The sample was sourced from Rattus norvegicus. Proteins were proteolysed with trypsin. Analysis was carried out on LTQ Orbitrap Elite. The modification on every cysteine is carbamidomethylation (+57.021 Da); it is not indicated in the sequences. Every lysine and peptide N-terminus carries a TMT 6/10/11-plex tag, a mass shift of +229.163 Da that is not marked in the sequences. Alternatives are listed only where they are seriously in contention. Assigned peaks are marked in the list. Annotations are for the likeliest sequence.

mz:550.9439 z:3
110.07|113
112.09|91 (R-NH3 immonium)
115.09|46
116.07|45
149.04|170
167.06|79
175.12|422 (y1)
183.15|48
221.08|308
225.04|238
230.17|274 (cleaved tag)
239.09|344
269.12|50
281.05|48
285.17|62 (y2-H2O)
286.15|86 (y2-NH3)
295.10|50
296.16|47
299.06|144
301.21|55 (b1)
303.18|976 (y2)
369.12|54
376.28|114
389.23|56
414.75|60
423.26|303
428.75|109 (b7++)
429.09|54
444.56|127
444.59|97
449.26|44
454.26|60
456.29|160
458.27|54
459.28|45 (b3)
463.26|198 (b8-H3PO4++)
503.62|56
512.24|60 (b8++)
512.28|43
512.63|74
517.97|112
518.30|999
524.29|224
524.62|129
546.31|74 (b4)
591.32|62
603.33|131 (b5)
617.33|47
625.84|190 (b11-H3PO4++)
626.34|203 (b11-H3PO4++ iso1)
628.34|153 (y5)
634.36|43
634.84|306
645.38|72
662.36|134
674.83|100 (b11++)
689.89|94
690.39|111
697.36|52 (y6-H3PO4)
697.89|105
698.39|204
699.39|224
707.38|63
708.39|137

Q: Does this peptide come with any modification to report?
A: Yes; phosphorylation on S8.

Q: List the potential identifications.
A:
* AASSGPRS[Phospho]PLDQR - near certain, 99%

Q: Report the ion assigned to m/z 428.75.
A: m/z 428.75 is b7++: the first 7 residues (AASSGPR), charge 2+.

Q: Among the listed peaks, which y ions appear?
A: y1, y2 and y5.

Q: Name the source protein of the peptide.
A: Chromodomain helicase DNA binding protein 1 (Predicted) (Chd1, A6KB55), residues 1671 to 1683.